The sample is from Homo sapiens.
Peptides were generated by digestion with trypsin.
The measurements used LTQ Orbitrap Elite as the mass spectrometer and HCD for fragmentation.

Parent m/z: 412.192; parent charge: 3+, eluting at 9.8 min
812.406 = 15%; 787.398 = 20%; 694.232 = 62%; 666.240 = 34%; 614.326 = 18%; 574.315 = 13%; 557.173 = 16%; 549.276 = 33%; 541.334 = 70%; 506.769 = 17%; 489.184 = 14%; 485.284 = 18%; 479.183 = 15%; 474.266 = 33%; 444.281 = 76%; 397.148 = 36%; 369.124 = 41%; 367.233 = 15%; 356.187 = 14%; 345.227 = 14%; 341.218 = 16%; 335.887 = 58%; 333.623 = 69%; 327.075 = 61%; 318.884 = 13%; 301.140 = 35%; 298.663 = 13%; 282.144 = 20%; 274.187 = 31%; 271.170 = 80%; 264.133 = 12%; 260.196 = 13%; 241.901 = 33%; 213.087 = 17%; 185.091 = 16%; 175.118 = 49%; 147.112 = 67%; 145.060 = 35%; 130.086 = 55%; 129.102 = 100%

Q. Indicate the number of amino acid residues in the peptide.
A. Peptide length = 11 residues.

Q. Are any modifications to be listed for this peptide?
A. Yes. The peptide carries the following: carbamidomethylation on C5.

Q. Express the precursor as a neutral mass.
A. Taking the proton mass 1.00728 off the m/z and then multiplying by 3 gives 1233.554 Da.

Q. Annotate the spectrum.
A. 147.112 y1; 260.196 y2; 444.281 y4; 541.334 y5; 271.170 y5^2+; 145.060 b2; 397.148 b4; 557.173 b5; 694.232 b6; 129.102 y1-H2O; 130.086 y1-NH3; 479.183 b9-H2O^2+; 666.240 a6; 264.133 internal-PPS-H2O; 282.144 internal-PPS

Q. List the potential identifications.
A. SGDHC[+57.0215]HPPSIK, 99%